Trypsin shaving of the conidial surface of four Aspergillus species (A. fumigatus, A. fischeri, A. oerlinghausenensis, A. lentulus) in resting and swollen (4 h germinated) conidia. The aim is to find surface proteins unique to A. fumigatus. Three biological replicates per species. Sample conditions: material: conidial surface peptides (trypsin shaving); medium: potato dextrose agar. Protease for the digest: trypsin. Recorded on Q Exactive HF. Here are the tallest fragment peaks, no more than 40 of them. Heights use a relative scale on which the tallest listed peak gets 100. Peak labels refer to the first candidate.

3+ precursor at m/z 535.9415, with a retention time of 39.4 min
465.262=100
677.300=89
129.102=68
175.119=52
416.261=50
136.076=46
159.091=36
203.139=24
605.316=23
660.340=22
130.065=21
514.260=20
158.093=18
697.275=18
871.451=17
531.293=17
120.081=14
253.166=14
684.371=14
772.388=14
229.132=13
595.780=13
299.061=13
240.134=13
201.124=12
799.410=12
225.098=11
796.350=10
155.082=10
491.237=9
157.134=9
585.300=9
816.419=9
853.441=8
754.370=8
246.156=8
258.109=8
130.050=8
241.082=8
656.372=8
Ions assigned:
- y8^2, 465.262
- b6, 677.300
- y1, 175.119
- y4, 416.261
- imm(Y), 136.076
- y5-NH3, 514.260
- y1-NH3, 158.093
- y5, 531.293
- y2-NH3, 229.132
- b10^2, 595.780
- y7-NH3, 799.410
- b4, 491.237
- y2, 246.156
ID: NGYRADLREDAVAR (fairly high)
Calculated monoisotopic mass: 1604.8019 Da
Error: +0.5 ppm
Explained intensity: 51%
Measured neutral mass: 1604.803 Da